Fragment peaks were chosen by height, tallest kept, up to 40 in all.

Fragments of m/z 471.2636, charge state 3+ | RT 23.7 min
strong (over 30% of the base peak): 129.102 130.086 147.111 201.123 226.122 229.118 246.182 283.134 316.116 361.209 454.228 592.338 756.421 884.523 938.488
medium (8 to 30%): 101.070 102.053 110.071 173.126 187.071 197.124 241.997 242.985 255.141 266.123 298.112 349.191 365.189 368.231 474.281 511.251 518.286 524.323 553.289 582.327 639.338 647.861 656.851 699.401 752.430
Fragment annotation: 147.111 y1 +K | 246.182 y2 +V | 361.209 y3 +D | 699.401 y6 +PQI | 756.421 y7 +G | 884.523 y8 +K | 592.338 y11 2+ +GEL | 656.851 y12 2+ +E | 229.118 b2 +VE | 938.488 b9 | 129.102 y1-H2O | 130.086 y1-NH3 | 647.861 y12-H2O 2+ | 639.338 b6-NH3 | 201.123 a2 | 187.071 int(EG) | 316.116 int(EGE) | 454.228 int(PQID) | 101.070 immonium Q | 102.053 immonium E
Top candidate: VEGELKGPQIDVK
Assignment confidence: very strong
Elemental formula: C62H106N16O21
Monoisotopic mass: 1410.7718 Da
Order taken from the database: G3-L5, P8-Q9

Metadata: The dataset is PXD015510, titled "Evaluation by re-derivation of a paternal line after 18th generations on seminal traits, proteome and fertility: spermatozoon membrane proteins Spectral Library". Sampled organism(s): Oryctolagus cuniculus cuniculus. Sample conditions: strain: paternal line R; material: spermatozoa. The digest was prepared with trypsin. Which instrument? TripleTOF 5600.